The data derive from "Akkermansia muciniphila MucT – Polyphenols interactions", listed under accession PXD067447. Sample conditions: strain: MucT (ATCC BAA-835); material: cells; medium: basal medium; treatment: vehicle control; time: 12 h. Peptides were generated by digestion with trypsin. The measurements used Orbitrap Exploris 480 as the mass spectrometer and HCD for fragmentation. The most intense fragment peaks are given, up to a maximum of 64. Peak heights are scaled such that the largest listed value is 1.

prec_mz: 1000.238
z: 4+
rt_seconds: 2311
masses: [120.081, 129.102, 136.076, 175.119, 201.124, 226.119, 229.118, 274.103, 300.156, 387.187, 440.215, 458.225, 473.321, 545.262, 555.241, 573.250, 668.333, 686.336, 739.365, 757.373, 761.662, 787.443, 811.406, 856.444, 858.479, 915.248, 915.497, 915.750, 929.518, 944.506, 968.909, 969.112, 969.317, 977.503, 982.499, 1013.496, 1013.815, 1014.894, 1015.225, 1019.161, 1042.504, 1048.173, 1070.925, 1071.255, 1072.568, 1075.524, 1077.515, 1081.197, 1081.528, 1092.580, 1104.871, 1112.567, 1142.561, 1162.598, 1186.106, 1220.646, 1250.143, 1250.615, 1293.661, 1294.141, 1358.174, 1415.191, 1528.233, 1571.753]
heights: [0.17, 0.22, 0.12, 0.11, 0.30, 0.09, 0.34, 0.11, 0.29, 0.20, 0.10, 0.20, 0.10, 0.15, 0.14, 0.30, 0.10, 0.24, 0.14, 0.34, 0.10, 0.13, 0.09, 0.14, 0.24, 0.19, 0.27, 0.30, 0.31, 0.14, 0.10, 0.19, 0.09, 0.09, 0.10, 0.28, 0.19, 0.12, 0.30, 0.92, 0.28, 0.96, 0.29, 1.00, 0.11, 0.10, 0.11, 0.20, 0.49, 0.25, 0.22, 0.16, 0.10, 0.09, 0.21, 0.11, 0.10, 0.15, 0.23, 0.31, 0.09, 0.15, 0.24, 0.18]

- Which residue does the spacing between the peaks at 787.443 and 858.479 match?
  Observed 71.036, residue mass 71.037, matched to alanine (A).

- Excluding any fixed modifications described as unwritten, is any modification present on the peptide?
  Negative.

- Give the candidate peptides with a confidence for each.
  1. DLASGELAVSPENESQFAQAREAFETQYAANAEGKLR	0.99

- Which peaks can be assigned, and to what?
  immonium F at 120.081 | immonium Y at 136.076 | y(1) at 175.119 | a(2) at 201.124 | b(2) at 229.118 | int. SGE at 274.103 | b(3) at 300.156 | b(4) at 387.187 | y(4) at 473.321 | a(6) at 545.262 | b(6)-18 at 555.241 | b(6) at 573.250 | b(7)-18 at 668.333 | b(7) at 686.336 | b(8)-18 at 739.365 | b(8) at 757.373 | y(7) at 787.443 | b(9) at 856.444 | y(8) at 858.479 | y(9) at 929.518 | y(17)^2+ at 977.503 | y(27)^3+ at 1019.161 | y(28)^3+ at 1048.173 | y(29)^3+ at 1081.197 | y(29)^3+ isotope at 1081.528 | y(10) at 1092.580 | y(30)^3+ at 1104.871 | y(20)^2+ at 1112.567 | y(31)^3+ at 1142.561 | y(21)^2+ at 1186.106 | y(11) at 1220.646 | y(22)^2+ at 1250.143 | y(23)^2+ at 1293.661 | y(24)^2+ at 1358.174 | y(25)^2+ at 1415.191 | y(27)^2+ at 1528.233 | y(28)^2+ at 1571.753

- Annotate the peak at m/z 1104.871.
  At m/z 1104.871 the ion is y(30)^3+, which denotes the last 30 residues (AVSPENESQFAQAREAFETQYAANAEGKLR), charge 3+.

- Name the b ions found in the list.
  b2, b3, b4, b6, b7, b8 and b9.